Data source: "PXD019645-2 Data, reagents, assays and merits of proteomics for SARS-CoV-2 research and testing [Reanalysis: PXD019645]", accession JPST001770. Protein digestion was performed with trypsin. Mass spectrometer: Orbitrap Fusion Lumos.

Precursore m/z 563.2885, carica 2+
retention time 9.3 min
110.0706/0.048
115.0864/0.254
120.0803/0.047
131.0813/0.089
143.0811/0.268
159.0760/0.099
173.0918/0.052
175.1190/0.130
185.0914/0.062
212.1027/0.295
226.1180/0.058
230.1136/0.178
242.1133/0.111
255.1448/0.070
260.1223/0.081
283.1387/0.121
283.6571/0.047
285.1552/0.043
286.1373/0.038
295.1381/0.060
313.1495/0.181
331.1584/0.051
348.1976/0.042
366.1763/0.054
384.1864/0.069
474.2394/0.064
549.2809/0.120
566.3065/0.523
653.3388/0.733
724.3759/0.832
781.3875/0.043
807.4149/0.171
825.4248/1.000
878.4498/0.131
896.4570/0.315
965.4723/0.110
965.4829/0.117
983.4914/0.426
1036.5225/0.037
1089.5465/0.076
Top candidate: AASATASPFFR - 99%
PTMs: none
Formula: C51H76N14O15
Calculated monoisotopic mass: 1124.5615 Da
Precursor mass error: +0.9 ppm
Residues whose order the peaks leave open: P8-F10
Fragment assignments: 825.4248 [y7] | 724.3759 [y6] | 653.3388 [y5] | 566.3065 [y4] | 983.4914 [y9] | 896.4570 [y8] | 212.1027 [b3-H2O] | 143.0811 [b2] | 115.0864 [a2] | 230.1136 [b3] | 807.4149 [y7-H2O] | 878.4498 [y8-H2O] | 175.1190 [y1] | 283.1387 [b4-H2O] | 549.2809 [y4-NH3] | 965.4829 [y9-H2O] | 242.1133 [SAT-H2O internal] | 159.0760 [AS internal] | 131.0813 [AS-CO internal] | 260.1223 [SAT internal] | 384.1864 [b5-H2O] | 185.0914 [SP internal] | 173.0918 [AT internal] | 331.1584 [ASAT internal] | 120.0803 [immonium F] | 1036.5225 [y10-H2O]